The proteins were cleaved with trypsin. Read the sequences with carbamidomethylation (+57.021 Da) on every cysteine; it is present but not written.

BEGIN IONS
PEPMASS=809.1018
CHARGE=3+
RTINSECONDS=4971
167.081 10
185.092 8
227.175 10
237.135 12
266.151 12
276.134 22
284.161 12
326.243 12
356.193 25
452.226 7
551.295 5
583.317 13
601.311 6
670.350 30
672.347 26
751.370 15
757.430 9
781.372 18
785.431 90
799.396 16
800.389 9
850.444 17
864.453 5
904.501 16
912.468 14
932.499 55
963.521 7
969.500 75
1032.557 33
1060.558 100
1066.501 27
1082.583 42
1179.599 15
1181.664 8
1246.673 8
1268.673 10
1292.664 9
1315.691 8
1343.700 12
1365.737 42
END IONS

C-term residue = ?
Threonine, written T.

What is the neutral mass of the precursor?
From (m/z − 1.00728) × 3 we get 2424.284 Da.

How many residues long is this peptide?
23 residues long.

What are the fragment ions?
* 356.193 = y(3) +HVT
* 583.317 = y(6) +GGI
* 670.350 = y(7) +S
* 799.396 = y(8) +E
* 912.468 = y(9) +L
* 969.500 = y(10) +G
* 1082.583 = y(11) +L
* 1181.664 = y(12) +V
* 1268.673 = y(13) +S
* 1365.737 = y(14) +P
* 601.311 = b(5)
* 672.347 = b(6) +A
* 785.431 = b(7) +L
* 932.499 = b(8) +F
* 1060.558 = b(9) +Q
* 1343.700 = b(12) +PSV
* 757.430 = a(7)
* 904.501 = a(8)
* 1032.557 = a(9)
* 167.081 = int. PS-H2O
* 185.092 = int. PS
* 237.135 = int. HV
* 266.151 = int. PSV-H2O
* 276.134 = int. FQ
* 284.161 = int. PSV

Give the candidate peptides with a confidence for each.
FRAPEALFQPSVLGLESGGIHVT 0.99

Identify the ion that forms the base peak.
The ion observed at m/z 1060.558 is b(9). It represents the first 9 residues (FRAPEALFQ), charge 1+.

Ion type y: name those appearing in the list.
y3, y6, y7, y8, y9, y10, y11, y12, y13 and y14.

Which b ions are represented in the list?
b5, b6, b7, b8, b9 and b12.